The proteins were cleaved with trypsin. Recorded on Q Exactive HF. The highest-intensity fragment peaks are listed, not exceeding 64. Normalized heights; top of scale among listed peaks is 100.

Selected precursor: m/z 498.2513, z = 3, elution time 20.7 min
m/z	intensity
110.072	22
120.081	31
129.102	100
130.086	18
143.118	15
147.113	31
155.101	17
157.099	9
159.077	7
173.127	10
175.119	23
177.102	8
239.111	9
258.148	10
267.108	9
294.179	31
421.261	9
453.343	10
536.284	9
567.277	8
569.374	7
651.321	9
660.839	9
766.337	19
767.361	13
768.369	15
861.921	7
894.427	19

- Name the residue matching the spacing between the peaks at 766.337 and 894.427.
  Here the gap is 128.090, a match for lysine (K) with its residue mass of 128.095.

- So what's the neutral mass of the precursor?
  1491.732 Da, from (m/z − 1.00728) × 3.

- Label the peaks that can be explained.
  a2 at 129.102 | Imm-F at 120.081 | y1 at 175.119 | y6 at 766.337 | y7 at 894.427 | b2 at 157.099 | y4 at 536.284 | y5 at 651.321 | y3 at 421.261 | y10-H2O 2+ at 567.277 | int(GT) at 159.077

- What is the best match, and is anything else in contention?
  GVQGTGVKDDDFVR (99%)

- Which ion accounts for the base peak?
  Assignment for m/z 129.102: a2, i.e. the first 2 residues (GV), charge 1+, minus CO.

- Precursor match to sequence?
  Referenced to the computed m/z of 498.2512, the error is +0.2 ppm.

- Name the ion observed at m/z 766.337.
  The ion observed at m/z 766.337 is y6. It represents the last 6 residues (DDDFVR), charge 1+.